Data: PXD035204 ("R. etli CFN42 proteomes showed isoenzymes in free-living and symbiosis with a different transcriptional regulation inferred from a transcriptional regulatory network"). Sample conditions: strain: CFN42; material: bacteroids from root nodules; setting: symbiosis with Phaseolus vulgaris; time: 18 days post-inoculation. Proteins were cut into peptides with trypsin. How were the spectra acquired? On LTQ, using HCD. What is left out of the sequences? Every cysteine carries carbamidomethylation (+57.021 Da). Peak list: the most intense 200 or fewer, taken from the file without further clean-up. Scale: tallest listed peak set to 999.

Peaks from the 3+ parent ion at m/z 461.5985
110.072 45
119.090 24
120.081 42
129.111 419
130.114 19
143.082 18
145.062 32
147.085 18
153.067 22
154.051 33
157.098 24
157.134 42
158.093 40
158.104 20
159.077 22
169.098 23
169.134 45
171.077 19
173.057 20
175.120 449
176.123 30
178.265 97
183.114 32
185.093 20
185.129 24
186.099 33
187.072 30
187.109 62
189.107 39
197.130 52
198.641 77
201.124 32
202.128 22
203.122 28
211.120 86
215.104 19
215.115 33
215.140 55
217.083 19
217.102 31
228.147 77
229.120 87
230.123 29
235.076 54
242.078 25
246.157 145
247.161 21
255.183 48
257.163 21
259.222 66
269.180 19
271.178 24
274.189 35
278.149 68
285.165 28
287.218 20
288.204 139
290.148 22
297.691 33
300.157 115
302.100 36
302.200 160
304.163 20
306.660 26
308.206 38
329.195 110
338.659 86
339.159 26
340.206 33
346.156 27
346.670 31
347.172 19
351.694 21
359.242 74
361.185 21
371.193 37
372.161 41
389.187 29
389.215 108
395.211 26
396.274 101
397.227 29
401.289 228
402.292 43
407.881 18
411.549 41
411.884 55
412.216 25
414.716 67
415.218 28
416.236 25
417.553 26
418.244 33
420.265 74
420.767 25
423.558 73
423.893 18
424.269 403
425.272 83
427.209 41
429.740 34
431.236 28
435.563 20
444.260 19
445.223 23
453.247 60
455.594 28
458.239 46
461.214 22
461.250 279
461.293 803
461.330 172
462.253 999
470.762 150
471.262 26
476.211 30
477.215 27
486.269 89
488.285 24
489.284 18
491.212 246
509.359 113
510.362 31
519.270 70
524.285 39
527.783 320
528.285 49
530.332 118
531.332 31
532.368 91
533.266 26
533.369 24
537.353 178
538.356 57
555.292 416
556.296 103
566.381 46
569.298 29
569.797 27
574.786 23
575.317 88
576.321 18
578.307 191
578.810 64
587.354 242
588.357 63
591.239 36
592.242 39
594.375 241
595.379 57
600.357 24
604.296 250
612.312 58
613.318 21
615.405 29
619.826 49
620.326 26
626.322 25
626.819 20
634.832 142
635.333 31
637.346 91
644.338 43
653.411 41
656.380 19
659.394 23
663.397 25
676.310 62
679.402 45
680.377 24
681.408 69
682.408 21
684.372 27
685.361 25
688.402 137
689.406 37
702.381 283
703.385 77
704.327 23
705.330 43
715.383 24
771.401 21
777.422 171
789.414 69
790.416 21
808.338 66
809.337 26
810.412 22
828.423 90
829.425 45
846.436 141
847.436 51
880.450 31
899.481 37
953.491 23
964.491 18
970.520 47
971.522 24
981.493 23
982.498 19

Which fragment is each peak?
ion	m/z
y1-NH3	158.09
y1	175.12
y1 iso1	176.12
b2-NH3	211.12
b2	228.15
b5²⁺	269.18
y2-NH3	271.18
y2	288.20
b6²⁺	297.69
int(GEI)	300.16
int(N[+0.9840]GE)	302.10
y6²⁺	351.69
y7²⁺	395.21
a4	396.27
y3	401.29
y3 iso1	402.29
y8-H2O²⁺	414.72
y8-H2O²⁺ iso1	415.22
b4	424.27
b4 iso1	425.27
parent-H2O³⁺	455.59
a5	509.36
a5 iso1	510.36
y4	530.33
y4 iso1	531.33
b5	537.35
b5 iso1	538.36
a6	566.38
int(PVLGSN[+0.9840])	569.30
y5	587.35
y5 iso1	588.36
b6	594.38
b6 iso1	595.38
a7	653.41
y12²⁺	656.38
b7-H2O	663.40
b7	681.41
b7 iso1	682.41
y6-H2O	684.37
y6-NH3	685.36
y6	702.38
y6 iso1	703.39
y7-H2O	771.40
y7	789.41
y7 iso1	790.42
y8-H2O	828.42
y8-H2O iso1	829.43
y8	846.44
y8 iso1	847.44
b10-H2O	964.49

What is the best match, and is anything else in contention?
ARPVLGSN[+0.9840]GEIIR
Chance of being right: 99%

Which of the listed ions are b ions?
b2, b4, b5, b6 and b7.

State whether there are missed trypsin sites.
Zero.

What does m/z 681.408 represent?
At m/z 681.408 the ion is b7, which denotes the first 7 residues (ARPVLGS), charge 1+.

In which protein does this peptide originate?
Sensory box/GGDEF family protein (RHE_CH00976, Q2KBJ9), residues 499 to 511.